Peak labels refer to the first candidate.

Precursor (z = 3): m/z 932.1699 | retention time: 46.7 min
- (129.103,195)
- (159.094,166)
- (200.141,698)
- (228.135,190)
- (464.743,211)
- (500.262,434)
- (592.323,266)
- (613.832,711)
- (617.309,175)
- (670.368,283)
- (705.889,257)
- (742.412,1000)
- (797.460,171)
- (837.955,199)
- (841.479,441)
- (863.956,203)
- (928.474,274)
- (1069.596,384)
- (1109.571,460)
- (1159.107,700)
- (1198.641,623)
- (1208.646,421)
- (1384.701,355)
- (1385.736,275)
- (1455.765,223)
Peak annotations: 159.094: imm(W); 200.141: a2; 228.135: b2; 613.832: b12++; 670.368: b13++; 705.889: b14++; 742.412: y6; 841.479: y7; 1069.596: y9; 1198.641: y10; 1208.646: b12-H2O; 1384.701: y11; 1455.765: y12
Assignment: NIPGVHGVHIMAIAWEEVVPEIVER 0.90
Calculated monoisotopic mass: 2793.4636 Da; Intensity explained: 62%; Backbone bonds with an ion: 8 of 24; Source protein: Methylenetetrahydrofolate reductase (SAMN02745219_00964, A0A1M6DLP4); Residues: 273-297; Measured neutral mass: 2793.488 Da; Residues whose order the peaks leave open: N1-I2, P3-A12, E17-V18, P20-R25

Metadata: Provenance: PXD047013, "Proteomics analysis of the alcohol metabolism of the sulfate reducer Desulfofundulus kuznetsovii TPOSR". The sample originates from Desulfofundulus sp. TPOSR. Experimental condition: strain: TPOSR (DSM 110707); genome: GCF_011393055.1; material: cells; treatment: lactate (20 mM) as electron donor; time: mid-exponential phase. Protease for the digest: trypsin. The measurements used Orbitrap Exploris 480 as the mass spectrometer and HCD for fragmentation.